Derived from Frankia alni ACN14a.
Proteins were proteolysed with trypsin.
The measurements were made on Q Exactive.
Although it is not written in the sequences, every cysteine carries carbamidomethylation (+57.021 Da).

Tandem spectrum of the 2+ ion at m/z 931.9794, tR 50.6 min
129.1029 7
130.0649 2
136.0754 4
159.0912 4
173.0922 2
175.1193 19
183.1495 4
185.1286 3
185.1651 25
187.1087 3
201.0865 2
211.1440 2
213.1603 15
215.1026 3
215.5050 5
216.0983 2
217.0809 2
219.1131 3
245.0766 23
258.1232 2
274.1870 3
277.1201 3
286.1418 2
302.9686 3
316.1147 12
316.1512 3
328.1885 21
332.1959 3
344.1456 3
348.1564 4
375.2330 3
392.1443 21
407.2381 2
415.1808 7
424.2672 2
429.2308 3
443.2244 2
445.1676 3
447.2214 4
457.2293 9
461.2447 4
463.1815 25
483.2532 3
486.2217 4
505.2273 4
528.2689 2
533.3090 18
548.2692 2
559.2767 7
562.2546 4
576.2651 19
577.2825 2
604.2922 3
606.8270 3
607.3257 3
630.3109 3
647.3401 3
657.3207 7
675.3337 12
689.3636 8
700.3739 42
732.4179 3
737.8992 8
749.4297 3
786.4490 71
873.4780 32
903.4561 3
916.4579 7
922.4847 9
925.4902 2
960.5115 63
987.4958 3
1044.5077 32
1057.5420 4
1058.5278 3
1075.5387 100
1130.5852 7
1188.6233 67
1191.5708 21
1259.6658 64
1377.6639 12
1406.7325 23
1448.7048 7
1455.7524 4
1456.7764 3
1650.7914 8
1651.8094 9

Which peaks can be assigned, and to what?
y1	175.1193
y2	274.1870
y3	375.2330
y5	533.3090
y8	786.4490
y9	873.4780
y10	960.5115
y11	1075.5387
y12	1188.6233
y13	1259.6658
y14	1406.7325
y16	1650.7914
b2	213.1603
b3	328.1885
b4	457.2293
b5	604.2922
b6	675.3337
b8	903.4561
y11-H2O	1057.5420
y11-NH3	1058.5278
b6-H2O	657.3207
a2	185.1651
a6	647.3401
int. AI	185.1286
int. VD-CO	187.1087
int. VD	215.1026
int. DE-CO	217.0809
int. FA	219.1131
int. DE	245.0766
int. EF	277.1201
int. IDS	316.1512
int. FAI	332.1959
int. VDE	344.1456
int. EFA	348.1564
int. DEF	392.1443
int. FAID	447.2214
int. DEFA	463.1815

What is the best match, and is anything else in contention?
LVDEFAIDSSPGVGTTVR
Certainty: near certain, 99%
Other possibilities: none close

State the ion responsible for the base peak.
m/z 1075.5387 is labelled y11, which refers to the last 11 residues (DSSPGVGTTVR), charge 1+.

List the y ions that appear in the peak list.
y1, y2, y3, y5, y8, y9, y10, y11, y12, y13, y14 and y16.